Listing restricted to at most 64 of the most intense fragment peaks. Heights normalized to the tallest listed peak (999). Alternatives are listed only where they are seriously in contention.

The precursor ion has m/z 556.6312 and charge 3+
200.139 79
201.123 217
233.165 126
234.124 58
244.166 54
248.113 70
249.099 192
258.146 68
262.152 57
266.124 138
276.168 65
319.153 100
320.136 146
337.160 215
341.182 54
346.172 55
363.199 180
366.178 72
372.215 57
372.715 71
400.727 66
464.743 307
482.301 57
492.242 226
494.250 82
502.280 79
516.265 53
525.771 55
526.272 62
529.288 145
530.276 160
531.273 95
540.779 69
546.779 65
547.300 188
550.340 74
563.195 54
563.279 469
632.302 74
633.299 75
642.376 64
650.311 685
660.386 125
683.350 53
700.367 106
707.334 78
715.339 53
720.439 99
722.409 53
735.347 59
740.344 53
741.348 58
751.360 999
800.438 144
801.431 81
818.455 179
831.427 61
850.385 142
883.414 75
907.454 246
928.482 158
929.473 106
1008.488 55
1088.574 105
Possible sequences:
1. QHAPLLTGVTSAETSR: 99%
PTMs: none; Molecular formula: C70H118N22O25; Monoisotopic mass: 1666.8638 Da; Explained intensity: 66%; Taxon: Galleria mellonella
Explained peaks: int VT 201.123 | b2-18 248.113 | b2-17 249.099 | int TGV 258.146 | y2 262.152 | b2 266.124 | b3-18 319.153 | b3-17 320.136 | b3 337.160 | y3-17 346.172 | y3 363.199 | b7-18^2 372.215 | b8-18^2 400.727 | int PLLTG 482.301 | y4 492.242 | b5-18 529.288 | b5-17 530.276 | b5 547.300 | y5 563.279 | y6-18 632.302 | b6-18 642.376 | y6 650.311 | b6 660.386 | y7 751.360 | b8-18 800.438 | b8-17 801.431 | b8 818.455 | y9 907.454 | y10 1008.488 | b11-17 1088.574

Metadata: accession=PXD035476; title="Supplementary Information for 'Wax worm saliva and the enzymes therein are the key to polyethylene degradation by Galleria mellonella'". Species sampled: Galleria mellonella. The study asks whether wax worm (Galleria mellonella larva) saliva and its enzymes oxidize and depolymerize polyethylene. Saliva proteins were profiled by shotgun proteomics, and fractions from size exclusion and ion exchange chromatography were analysed to narrow down candidate oxidases. Sample conditions: material: saliva; time: larva; medium: beeswax. Protease for the digest: trypsin. Instrument: Q Exactive HF.